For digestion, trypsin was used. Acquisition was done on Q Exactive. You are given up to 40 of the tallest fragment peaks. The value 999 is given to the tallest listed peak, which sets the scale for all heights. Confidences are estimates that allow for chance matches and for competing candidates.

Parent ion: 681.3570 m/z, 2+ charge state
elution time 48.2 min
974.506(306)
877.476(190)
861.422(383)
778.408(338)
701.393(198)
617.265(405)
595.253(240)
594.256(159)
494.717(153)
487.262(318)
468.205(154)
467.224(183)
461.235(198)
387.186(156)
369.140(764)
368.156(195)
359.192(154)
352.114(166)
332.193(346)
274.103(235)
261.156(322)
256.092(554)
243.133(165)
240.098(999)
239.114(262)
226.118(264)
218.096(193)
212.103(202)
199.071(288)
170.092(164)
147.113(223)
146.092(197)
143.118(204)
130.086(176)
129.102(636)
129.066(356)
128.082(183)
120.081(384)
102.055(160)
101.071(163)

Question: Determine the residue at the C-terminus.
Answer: Lysine, written K.

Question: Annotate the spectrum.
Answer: 147.113: y1, 261.156: y2, 332.193: y3, 461.235: y4, 778.408: y7, 877.476: y8, 129.102: y1-18, 130.086: y1-17, 239.114: b2-18, 240.098: b2-17, 368.156: b3-18, 369.140: b3-17, 467.224: b4-18, 468.205: b4-17, 101.071: a1, 243.133: internal-LE, 102.055: imm(E), 120.081: imm(F)

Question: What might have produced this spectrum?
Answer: QQEVVGFLEANK
How sure: 99%
Also possible: none in contention

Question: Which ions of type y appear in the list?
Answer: y1, y2, y3, y4, y7 and y8.

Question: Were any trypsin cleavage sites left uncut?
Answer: No missed cleavages.

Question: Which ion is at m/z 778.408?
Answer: The peak at m/z 778.408 is the ion y7, which here means the last 7 residues (GFLEANK), charge 1+.

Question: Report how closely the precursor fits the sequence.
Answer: Referenced to the computed m/z of 681.3566, the error is +0.6 ppm.